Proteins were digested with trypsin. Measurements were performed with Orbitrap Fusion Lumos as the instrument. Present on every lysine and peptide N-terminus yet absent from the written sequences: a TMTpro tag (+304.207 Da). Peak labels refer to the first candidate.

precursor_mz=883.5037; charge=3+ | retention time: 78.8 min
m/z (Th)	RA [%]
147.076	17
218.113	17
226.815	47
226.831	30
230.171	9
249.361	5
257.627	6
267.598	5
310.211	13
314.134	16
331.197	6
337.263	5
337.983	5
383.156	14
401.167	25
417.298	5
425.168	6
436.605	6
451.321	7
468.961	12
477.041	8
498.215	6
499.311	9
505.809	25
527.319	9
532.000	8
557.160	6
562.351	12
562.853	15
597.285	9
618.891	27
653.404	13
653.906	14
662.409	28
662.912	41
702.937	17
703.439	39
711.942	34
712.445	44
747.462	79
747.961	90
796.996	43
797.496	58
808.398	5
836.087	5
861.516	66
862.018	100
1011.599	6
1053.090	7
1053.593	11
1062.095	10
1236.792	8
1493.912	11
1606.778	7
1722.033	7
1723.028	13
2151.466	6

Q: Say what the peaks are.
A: [(147.076, "y1+"), (218.113, "y2+"), (331.197, "y3+"), (527.319, "y5+"), (505.809, "b4++"), (562.351, "b5++"), (618.891, "b6++"), (662.409, "b7++"), (711.942, "b8++"), (1493.912, "b9+"), (747.462, "b9++"), (796.996, "b10++"), (1722.033, "b11+"), (861.516, "b11++"), (653.404, "b7-H2O++"), (702.937, "b8-H2O++"), (1053.090, "b15-NH3++"), (310.211, "internal PVI"), (314.134, "internal PTD"), (401.167, "internal PTDS"), (498.215, "internal PTDSP"), (597.285, "internal PTDSPV"), (562.853, "b5++ M+1"), (653.906, "b7-H2O++ M+1"), (662.912, "b7++ M+1"), (712.445, "b8++ M+1"), (747.961, "b9++ M+1"), (797.496, "b10++ M+1"), (862.018, "b11++ M+1"), (1053.593, "b15-NH3++ M+1"), (1723.028, "b11+ M+1")]

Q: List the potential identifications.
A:
1) GKTDLISVAVEPTDSPVIAQ - very high

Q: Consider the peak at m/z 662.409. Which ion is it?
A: m/z 662.409, ion b7++, the first 7 residues (GKTDLIS), charge 2+.

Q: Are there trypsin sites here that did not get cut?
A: n = 1; after K2.